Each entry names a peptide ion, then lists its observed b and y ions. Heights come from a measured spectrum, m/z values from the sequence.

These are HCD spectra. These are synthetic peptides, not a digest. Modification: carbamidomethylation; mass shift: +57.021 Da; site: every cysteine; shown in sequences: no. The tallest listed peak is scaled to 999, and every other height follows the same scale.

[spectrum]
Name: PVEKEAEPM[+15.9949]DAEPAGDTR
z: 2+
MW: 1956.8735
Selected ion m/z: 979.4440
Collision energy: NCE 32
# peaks
pk 175.119 67 y1
pk 197.128 206 b2
pk 276.167 846 y2
pk 326.171 297 b3
pk 448.215 32 y4
pk 454.266 197 b4
pk 514.242 27 b9(2+)
pk 519.252 21 y5
pk 583.309 273 b5
pk 588.253 24 y11(2+)
pk 616.305 530 y6
pk 654.346 257 b6
pk 745.348 79 y7
pk 783.388 774 b7
pk 816.385 385 y8
pk 816.862 153 y15(2+)
pk 881.383 143 y16(2+)
pk 930.918 41 y17(2+)
pk 931.412 58 y9
pk 1142.503 73 b10
pk 1175.500 999 y11
pk 1304.542 160 y12
pk 1342.583 117 b12
pk 1375.579 261 y13
pk 1504.622 171 y14
pk 1632.717 29 y15
pk 1682.721 100 b16
pk 1761.760 24 y16

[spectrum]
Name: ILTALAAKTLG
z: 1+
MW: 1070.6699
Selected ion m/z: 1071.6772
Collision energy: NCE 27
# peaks
pk 328.223 55 b3
pk 399.260 298 b4
pk 418.266 291 y4
pk 489.303 267 y5
pk 512.344 214 b5
pk 560.340 183 y6
pk 583.381 404 b6
pk 654.419 512 b7
pk 673.424 86 y7
pk 744.461 28 y8
pk 782.513 367 b8
pk 845.509 70 y9
pk 883.561 999 b9
pk 996.645 715 b10

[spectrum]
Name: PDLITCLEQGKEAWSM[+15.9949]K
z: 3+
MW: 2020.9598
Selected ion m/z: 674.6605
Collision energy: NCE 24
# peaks
pk 147.113 29 y1
pk 213.087 488 b2
pk 294.148 21 y2
pk 326.171 516 b3
pk 381.180 52 y3
pk 439.255 203 b4
pk 448.221 13 y7(2+)
pk 476.731 35 y8(2+)
pk 540.303 52 b5
pk 540.761 63 y9(2+)
pk 567.260 37 y4
pk 605.282 42 y10(2+)
pk 638.297 46 y5
pk 661.824 63 y11(2+)
pk 692.842 40 b12(2+)
pk 700.333 38 b6
pk 728.361 24 b13(2+)
pk 741.839 190 y12(2+)
pk 767.339 64 y6
pk 792.363 999 y13(2+)
pk 813.417 33 b7
pk 848.905 526 y14(2+)
pk 864.917 8 b15(2+)
pk 895.434 14 y7
pk 905.447 541 y15(2+)
pk 942.460 34 b8
pk 952.456 52 y8
pk 962.961 369 y16(2+)
pk 1070.519 14 b9
pk 1080.514 22 y9
pk 1127.540 5 b10
pk 1209.557 20 y10

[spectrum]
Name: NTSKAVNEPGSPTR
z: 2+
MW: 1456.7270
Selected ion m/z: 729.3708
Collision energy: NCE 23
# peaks
pk 216.098 202 b2
pk 373.219 179 y3
pk 431.225 165 b4
pk 502.262 225 b5
pk 578.309 209 y11(2+)
pk 601.330 433 b6
pk 614.326 999 y6
pk 621.826 346 y12(2+)
pk 743.368 166 y7
pk 844.416 575 b8
pk 857.411 556 y8
pk 956.480 307 y9
pk 1027.517 617 y10